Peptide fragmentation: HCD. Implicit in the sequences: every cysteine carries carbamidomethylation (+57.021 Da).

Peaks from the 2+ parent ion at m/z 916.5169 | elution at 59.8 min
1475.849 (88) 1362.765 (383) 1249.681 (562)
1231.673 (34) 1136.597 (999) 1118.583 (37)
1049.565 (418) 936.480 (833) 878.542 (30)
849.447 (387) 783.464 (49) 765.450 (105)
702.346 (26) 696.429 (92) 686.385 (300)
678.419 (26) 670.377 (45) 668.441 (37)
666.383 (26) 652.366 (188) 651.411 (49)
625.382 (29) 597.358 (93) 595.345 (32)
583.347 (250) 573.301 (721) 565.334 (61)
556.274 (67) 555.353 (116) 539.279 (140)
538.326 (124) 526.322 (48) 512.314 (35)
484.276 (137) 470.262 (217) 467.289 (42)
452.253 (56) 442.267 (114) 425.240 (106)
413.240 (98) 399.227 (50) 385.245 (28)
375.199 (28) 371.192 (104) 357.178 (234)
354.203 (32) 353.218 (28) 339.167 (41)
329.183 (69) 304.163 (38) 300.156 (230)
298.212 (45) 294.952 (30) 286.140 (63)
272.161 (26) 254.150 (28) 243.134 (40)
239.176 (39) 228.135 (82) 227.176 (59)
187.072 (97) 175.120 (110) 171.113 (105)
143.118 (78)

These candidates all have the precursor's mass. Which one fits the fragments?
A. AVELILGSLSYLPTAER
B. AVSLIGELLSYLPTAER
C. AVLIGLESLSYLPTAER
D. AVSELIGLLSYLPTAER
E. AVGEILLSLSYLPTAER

Option E, AVGEILLSLSYLPTAER.

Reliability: 99%
Labelled peaks: 143.118 -> a2+; 171.113 -> b2+; 175.120 -> y1+; 187.072 -> GE internal; 227.176 -> IL internal; 228.135 -> b3+; 243.134 -> EI internal; 286.140 -> VGE internal; 300.156 -> GEI internal; 304.163 -> y2+; 329.183 -> a4+; 339.167 -> b4-H2O+; 357.178 -> b4+; 375.199 -> y3+; 399.227 -> VGEI internal; 413.240 -> GEIL internal; 442.267 -> a5+; 452.253 -> b5-H2O+; 470.262 -> b5+; 555.353 -> a6+; 556.274 -> y5-NH3+; 565.334 -> b6-H2O+; 573.301 -> y5+; 583.347 -> b6+; 678.419 -> b7-H2O+; 686.385 -> y6+; 696.429 -> b7+; 765.450 -> b8-H2O+; 783.464 -> b8+; 849.447 -> y7+; 878.542 -> b9-H2O+; 936.480 -> y8+; 1049.565 -> y9+; 1118.583 -> y10-H2O+; 1136.597 -> y10+; 1231.673 -> y11-H2O+; 1249.681 -> y11+; 1362.765 -> y12+; 1475.849 -> y13+